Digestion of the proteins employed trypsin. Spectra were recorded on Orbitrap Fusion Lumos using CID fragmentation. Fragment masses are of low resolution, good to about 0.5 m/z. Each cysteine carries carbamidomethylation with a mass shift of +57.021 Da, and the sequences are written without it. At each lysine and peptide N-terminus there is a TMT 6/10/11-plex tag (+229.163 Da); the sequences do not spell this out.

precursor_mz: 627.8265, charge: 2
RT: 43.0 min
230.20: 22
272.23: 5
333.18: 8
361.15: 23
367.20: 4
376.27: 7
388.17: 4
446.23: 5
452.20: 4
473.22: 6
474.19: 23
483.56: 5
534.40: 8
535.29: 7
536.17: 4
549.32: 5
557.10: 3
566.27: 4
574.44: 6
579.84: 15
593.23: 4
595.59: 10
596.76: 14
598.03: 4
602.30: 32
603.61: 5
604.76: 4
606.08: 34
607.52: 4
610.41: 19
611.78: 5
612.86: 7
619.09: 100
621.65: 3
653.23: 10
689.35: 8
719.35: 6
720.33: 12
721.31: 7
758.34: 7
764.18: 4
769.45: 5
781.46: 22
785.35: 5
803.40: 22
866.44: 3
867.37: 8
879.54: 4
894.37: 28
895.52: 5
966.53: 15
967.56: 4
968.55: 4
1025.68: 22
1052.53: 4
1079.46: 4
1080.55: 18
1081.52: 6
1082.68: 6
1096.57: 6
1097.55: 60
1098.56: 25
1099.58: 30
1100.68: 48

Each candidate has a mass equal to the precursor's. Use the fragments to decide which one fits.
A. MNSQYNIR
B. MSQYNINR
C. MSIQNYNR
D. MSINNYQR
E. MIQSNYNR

Option E: MIQSNYNR. Number of matched b and y ions: 4 for A, 4 for B, 8 for C, 4 for D and 12 for E.

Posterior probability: 0.99
Ion assignments: a1 333.18; b1 361.15; a2 446.23; y3 452.20; b2 474.19; y4 566.27; a3 574.44; b3 602.30; precursor-H2O++ 619.09; y5 653.23; b4 689.35; y6 781.46; b5-H2O 785.35; b5 803.40; y7 894.37; y7 isotope 895.52; b6 966.53; b6 isotope 967.56; a7 1052.53; b7 1080.55; b7 isotope 1081.52